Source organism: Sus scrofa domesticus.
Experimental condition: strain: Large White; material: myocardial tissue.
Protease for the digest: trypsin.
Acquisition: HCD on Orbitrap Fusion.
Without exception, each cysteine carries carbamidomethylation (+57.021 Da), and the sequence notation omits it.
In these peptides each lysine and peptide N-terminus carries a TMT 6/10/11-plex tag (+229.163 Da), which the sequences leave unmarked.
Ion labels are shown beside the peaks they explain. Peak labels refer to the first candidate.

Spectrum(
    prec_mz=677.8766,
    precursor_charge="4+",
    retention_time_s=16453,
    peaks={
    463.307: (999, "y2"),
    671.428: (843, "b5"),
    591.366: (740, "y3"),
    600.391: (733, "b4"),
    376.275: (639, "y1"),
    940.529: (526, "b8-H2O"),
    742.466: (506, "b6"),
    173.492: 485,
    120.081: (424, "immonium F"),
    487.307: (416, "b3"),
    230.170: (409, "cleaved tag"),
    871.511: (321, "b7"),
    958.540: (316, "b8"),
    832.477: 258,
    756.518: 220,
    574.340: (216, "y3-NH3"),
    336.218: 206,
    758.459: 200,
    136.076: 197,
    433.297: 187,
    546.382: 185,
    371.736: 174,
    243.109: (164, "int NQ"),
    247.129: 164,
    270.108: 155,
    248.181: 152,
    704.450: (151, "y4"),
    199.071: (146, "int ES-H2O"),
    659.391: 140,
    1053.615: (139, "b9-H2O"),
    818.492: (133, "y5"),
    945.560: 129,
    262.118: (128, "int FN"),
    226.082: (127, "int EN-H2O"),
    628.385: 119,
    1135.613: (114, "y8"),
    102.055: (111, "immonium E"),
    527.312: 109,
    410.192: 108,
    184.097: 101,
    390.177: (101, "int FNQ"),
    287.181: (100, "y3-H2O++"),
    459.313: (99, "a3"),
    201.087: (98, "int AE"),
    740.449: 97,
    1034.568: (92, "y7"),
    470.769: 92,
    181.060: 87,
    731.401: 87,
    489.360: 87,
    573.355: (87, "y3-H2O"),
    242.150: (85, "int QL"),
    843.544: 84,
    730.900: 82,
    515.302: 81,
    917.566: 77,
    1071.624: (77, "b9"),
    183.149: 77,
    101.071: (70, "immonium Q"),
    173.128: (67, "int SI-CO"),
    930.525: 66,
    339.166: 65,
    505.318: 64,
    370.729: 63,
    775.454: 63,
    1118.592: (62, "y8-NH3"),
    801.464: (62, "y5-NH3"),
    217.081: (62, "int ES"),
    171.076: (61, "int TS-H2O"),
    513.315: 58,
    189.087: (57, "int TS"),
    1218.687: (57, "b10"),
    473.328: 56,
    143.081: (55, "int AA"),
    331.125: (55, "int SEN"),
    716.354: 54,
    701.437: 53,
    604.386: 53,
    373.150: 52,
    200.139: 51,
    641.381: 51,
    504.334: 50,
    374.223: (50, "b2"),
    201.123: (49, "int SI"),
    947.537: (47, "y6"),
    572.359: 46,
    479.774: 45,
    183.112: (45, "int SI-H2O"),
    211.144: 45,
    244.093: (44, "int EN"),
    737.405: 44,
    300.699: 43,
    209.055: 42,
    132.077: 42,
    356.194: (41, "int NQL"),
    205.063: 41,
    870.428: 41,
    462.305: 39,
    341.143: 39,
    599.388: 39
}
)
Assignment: SGILAAESIFNQLTSENLQSK
Est. probability: 99%
Could also be: none found
Modified residues: only the fixed ones; Molecular formula: C113[13C]8H200N28[15N]2O39; Monoisotopic mass: 2707.4798 Da; Matched intensity: 65%; Bond coverage: 17 of 20; Neutral mass: 2707.477 Da; Order not shown by the fragments: S1-G2, N11-L13